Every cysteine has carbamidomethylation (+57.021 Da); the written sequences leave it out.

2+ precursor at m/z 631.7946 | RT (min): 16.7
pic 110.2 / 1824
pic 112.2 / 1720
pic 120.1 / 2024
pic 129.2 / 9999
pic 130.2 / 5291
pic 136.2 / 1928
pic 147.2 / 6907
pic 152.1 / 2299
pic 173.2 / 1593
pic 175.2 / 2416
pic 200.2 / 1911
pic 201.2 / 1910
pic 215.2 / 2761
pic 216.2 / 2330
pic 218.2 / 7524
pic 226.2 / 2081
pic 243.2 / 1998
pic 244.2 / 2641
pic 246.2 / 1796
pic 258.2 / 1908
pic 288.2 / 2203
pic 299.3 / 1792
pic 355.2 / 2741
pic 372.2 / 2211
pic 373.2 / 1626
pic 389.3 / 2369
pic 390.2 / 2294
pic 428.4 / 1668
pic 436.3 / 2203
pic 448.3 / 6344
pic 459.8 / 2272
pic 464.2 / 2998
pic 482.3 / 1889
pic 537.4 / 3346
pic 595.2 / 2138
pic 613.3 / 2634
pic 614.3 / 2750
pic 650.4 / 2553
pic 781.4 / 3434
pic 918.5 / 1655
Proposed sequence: ENTHMLFGDAK
How sure: almost certain, 99%
Calculated monoisotopic mass: 1261.5761 Da
Backbone bonds with an ion: 8 of 10
Protein: NAD(P) transhydrogenase subunit beta (pntB, P0AB69)
Position in protein: 442-452
Species: Escherichia coli
Neutral mass: 1261.575 Da
Order not shown by the fragments: E1-N2, G8-D9
Peak identities: 147.2 y(1) | 218.2 y(2) | 390.2 y(4) | 537.4 y(5) | 650.4 y(6) | 781.4 y(7) | 918.5 y(8) | 459.8 y(8)(2+) | 244.2 b(2) | 482.3 b(4) | 613.3 b(5) | 129.2 y(1)-H2O | 200.2 y(2)-H2O | 226.2 b(2)-H2O | 464.2 b(4)-H2O | 595.2 b(5)-H2O | 110.2 imm H | 120.1 imm F

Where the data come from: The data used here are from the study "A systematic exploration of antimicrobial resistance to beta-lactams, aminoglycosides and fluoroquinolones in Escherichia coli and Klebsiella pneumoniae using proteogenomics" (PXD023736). Derived from Escherichia coli. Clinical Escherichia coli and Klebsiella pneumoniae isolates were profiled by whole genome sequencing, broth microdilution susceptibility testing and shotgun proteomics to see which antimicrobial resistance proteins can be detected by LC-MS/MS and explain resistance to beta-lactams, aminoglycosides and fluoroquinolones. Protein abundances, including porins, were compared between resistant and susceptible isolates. Recorded for this sample: material: cell pellet; medium: Mueller-Hinton II broth; time: overnight culture. For digestion, trypsin was used. The fragmentation method was HCD, and the measurements were made on Orbitrap Fusion Lumos. Low-resolution MS/MS; allow 0.5 m/z on fragment masses.